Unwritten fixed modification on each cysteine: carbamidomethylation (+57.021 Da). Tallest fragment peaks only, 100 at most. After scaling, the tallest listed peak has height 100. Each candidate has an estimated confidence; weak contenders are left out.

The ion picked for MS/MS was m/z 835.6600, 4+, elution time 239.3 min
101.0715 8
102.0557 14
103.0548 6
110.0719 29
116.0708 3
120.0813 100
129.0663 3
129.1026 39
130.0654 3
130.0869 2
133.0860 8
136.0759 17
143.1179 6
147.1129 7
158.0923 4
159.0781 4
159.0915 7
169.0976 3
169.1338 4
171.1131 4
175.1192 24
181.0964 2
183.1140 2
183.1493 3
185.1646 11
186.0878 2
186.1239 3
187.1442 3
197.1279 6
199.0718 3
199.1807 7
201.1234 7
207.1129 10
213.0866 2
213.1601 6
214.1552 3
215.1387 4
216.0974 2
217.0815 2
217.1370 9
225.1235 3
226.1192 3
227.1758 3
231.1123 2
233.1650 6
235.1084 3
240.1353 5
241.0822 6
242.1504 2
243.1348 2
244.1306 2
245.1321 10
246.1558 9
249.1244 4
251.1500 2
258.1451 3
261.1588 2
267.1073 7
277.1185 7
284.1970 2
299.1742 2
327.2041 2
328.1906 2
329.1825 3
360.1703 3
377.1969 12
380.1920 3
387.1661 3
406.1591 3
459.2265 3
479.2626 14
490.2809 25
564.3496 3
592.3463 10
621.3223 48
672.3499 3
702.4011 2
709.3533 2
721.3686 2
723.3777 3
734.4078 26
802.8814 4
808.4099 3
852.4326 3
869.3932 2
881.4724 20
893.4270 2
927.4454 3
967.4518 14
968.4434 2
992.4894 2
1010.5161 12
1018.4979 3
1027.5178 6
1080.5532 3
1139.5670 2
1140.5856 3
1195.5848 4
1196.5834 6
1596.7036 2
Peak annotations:
| m/z | ion |
|---|---|
| 175.1192 | y1 +R |
| 246.1558 | y2 +A |
| 377.1969 | y3 +M |
| 490.2809 | y4 +L |
| 621.3223 | y5 +M |
| 734.4078 | y6 +I |
| 881.4724 | y7 +F |
| 1010.5161 | y8 +E |
| 1139.5670 | y9 +E |
| 213.1601 | b2 +VI |
| 479.2626 | b4 +EH |
| 240.1353 | b4++ |
| 592.3463 | b5 +I |
| 723.3777 | b6 +M |
| 852.4326 | b7 +E |
| 967.4518 | b8 +D |
| 1080.5532 | b9 +L |
| 1195.5848 | b10 +D |
| 1596.7036 | b14 |
| 158.0923 | y1-NH3 |
| 360.1703 | y3-NH3 |
| 1018.4979 | b18-NH3++ |
| 185.1646 | a2 |
| 564.3496 | a5 |
| 183.1140 | internal-LS-H2O |
| 186.0878 | internal-NA |
| 199.0718 | internal-DT-H2O |
| 201.1234 | internal-LS |
| 207.1129 | internal-SF-CO |
| 214.1552 | internal-QL-CO |
| 215.1387 | internal-IE-CO |
| 216.0974 | internal-TN |
| 217.0815 | internal-DT |
| 217.1370 | internal-IM-CO |
| 225.1235 | internal-IE-H2O |
| 233.1650 | internal-FI-CO |
| 235.1084 | internal-SF |
| 242.1504 | internal-QL |
| 243.1348 | internal-IE |
| 244.1306 | internal-DK |
| 245.1321 | internal-IM |
| 249.1244 | internal-FE-CO |
| 251.1500 | internal-HI |
| 261.1588 | internal-FI |
| 267.1073 | internal-EH |
| 277.1185 | internal-FE |
| 329.1825 | internal-QLS |
| 380.1920 | internal-IEH |
| 406.1591 | internal-FEE |
| 101.0715 | Imm-Q |
| 102.0557 | Imm-E |
| 110.0719 | Imm-H |
| 120.0813 | Imm-F |
| 1196.5834 | b10 isotope |
Top candidate: VIEHIMEDLDTNADKQLSFEEFIMLMAR isolated at M+1 (probable, 85%)
Modifications: none
Protein match: Protein S100-A9 (S100A9, P06702)
Species: Homo sapiens
Measured neutral mass: 3338.611 Da (M+1 peak)
Residues the ladder does not order: V1-I2, E3-H4, T11-D14, K15-F19

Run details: The analysed material came from Homo sapiens. Experimental condition: material: peripheral blood mononuclear cells; treatment: untreated control; extract: cytoplasmic proteins; method: LC-MS/MS, Q Exactive. The protease used was trypsin. The data were collected using HCD fragmentation.